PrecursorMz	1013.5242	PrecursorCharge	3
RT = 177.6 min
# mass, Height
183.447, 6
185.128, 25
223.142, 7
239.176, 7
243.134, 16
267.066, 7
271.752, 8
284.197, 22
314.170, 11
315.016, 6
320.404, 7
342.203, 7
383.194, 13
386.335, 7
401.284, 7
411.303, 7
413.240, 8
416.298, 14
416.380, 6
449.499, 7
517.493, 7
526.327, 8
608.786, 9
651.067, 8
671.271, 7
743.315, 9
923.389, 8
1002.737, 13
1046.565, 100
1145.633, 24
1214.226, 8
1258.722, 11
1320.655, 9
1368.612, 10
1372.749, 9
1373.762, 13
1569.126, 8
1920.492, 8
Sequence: LAVLEPAGAGNYYEAFNIVPSSMLDKLR
Confidence: 90%
Modified residues: none
Molecular formula: C138H216N34O41S
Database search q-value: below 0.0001
Measured neutral mass: 3037.551 Da
Residues the ladder does not order: L1-A2, L4-E5, P6-F16, P20-D25, K26-R28
Peak assignments:
b2 185.128
internal LE 243.134
b3 284.197
internal VLE 342.203
internal AVLE 413.240
y3 416.298
b5 526.327
y9 1046.565
y10 1145.633
y11 1258.722
y12 1372.749
y12 13C 1373.762

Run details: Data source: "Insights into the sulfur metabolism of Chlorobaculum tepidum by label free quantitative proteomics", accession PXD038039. Biological source: Chlorobaculum tepidum TLS. Sample conditions: material: whole cell lysate; time: 40 hours post incubation. The protein sample was treated with trypsin for digestion. Ions fragmented via HCD.